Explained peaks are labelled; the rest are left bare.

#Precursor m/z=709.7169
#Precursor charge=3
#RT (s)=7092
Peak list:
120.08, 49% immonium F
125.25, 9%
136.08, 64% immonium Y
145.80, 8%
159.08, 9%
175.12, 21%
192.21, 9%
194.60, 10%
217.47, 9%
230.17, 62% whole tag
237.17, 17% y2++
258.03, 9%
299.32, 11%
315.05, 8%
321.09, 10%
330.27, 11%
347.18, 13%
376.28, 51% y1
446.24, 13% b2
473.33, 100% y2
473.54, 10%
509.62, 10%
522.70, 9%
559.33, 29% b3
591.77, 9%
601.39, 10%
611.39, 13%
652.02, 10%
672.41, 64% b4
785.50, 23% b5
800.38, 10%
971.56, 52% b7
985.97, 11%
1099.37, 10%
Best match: [TMT6plex]-SELLLADYFEEDPK[TMT6plex], almost certain, 99%
Modifications: a TMT 6/10/11-plex tag on the N-terminus and a TMT 6/10/11-plex tag on K14
Formula: C92[13C]8H153N17[15N]2O31
Monoisotopic mass: 2126.1189 Da
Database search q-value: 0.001
Source protein: Nostrin (Nostrin, Q6WKZ7)
Residues: 277-290
Organism: Mus musculus
Neutral mass: 2126.129 Da
Residues the ladder does not order: S1-E2, A6-D7, Y8-D12

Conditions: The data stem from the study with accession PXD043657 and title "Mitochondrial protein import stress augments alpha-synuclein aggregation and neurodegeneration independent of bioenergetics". The material is from Mus musculus. Sample conditions: material: spinal cord, Triton X-100 insoluble fraction; extract: 0.5% Triton X-100 insoluble fraction. Cleavage enzyme: trypsin. Measurements were performed with Orbitrap Fusion Lumos as the instrument.